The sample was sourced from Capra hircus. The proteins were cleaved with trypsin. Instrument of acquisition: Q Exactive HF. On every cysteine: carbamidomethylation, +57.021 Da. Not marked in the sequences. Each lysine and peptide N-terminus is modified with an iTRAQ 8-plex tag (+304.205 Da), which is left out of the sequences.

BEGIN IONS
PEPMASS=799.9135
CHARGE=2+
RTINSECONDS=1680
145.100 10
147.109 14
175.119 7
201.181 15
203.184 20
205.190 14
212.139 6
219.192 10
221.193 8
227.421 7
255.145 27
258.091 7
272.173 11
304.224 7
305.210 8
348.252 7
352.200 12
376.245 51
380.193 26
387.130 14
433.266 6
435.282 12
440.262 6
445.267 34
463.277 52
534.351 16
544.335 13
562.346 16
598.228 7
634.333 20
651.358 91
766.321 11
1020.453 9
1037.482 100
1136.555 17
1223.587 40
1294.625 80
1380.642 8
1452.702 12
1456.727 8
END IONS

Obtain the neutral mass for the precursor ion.
Applying (m/z − 1.00728) × 2 yields 1597.812 Da.

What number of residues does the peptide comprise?
13 residues in total.

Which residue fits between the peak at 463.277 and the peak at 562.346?
The residue mass of valine (V) is 99.068, which matches the gap of 99.069.

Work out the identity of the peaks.
y(1)	175.119
y(2)	272.173
y(4)	440.262
y(7)	651.358
y(10)	1037.482
y(11)	1136.555
y(12)	1223.587
b(1)	376.245
b(2)	463.277
b(3)	562.346
y(2)-NH3	255.145
y(7)-NH3	634.333
y(10)-NH3	1020.453
b(2)-H2O	445.267
b(3)-H2O	544.335
a(1)	348.252
a(2)	435.282
a(3)	534.351
internal PC	258.091
internal PGGPA	380.193
internal PCEPGG	598.228
cleaved tag	305.210

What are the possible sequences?
#1 ASVPCEPGGPAPR (prob. 99%)

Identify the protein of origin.
Phosphoribosylformylglycinamidine synthase (A0A8C2S6M0), residues 1128 to 1140; number of other genes with the same peptide: 4.